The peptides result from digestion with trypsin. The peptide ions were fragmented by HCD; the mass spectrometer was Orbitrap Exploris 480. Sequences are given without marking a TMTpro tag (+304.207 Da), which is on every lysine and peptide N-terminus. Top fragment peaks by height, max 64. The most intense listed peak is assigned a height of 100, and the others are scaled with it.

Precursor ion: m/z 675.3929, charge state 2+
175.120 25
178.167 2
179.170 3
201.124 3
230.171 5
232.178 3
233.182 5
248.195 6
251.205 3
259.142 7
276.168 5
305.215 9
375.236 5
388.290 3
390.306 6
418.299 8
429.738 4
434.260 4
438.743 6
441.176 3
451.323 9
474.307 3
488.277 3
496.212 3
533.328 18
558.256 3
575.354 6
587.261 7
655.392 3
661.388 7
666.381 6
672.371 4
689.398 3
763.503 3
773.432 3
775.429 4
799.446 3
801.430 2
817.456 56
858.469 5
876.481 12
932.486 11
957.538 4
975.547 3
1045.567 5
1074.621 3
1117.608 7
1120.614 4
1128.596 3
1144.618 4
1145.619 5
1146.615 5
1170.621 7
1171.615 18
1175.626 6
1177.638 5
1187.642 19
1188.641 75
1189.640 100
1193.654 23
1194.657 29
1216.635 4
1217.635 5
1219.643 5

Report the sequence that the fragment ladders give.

The precursor ion (m/z 675.3929, charge 2+) has a neutral mass of 1348.771 Da.

y ions in order from the C-terminus, measured from water plus a proton (19.018):
y1 175.120: +156.102 = R
y2 276.168: +101.048 = T
y3 375.236: +99.068 = V
y4 474.307: +99.071 = V
y5 575.354: +101.047 = T
y6 689.398: +114.044 = N
y7 817.456: +128.058 = Q
y8 932.486: +115.030 = D
From the last y ion to the whole peptide (MH+): 417.29 = L/I with the terminal +304.21

b series read N-terminus first; origin at a proton (1.007):
b1 418.299: +417.292 = L/I with the terminal +304.21
b2 533.328: +115.029 = D
b3 661.388: +128.060 = Q
b4 775.429: +114.041 = N
b5 876.481: +101.052 = T
b6 975.547: +99.066 = V
b7 1074.621: +99.074 = V
Subtracting water and the last b ion from MH+: 257.15 = a mass that would fit R + T

IDQNTVVTR is the matched peptide, and its calculated mass is 1348.764 Da. The mass differences alone cannot distinguish L from I.

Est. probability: 0.99
Annotated peaks:
y7+ 817.456
y1+ 175.120
b2+ 533.328
b5+ 876.481
y8+ 932.486
intact tag 305.215
b1+ 418.299
b3+ 661.388
y2-NH3+ 259.142
y5+ 575.354
a1+ 390.306
parent-H2O++ 666.381
b5-H2O+ 858.469
y2+ 276.168
y3+ 375.236
b4+ 775.429
b6-H2O+ 957.538
y6-NH3+ 672.371
b6+ 975.547
y7-H2O+ 799.446
y6+ 689.398
y4+ 474.307
b7+ 1074.621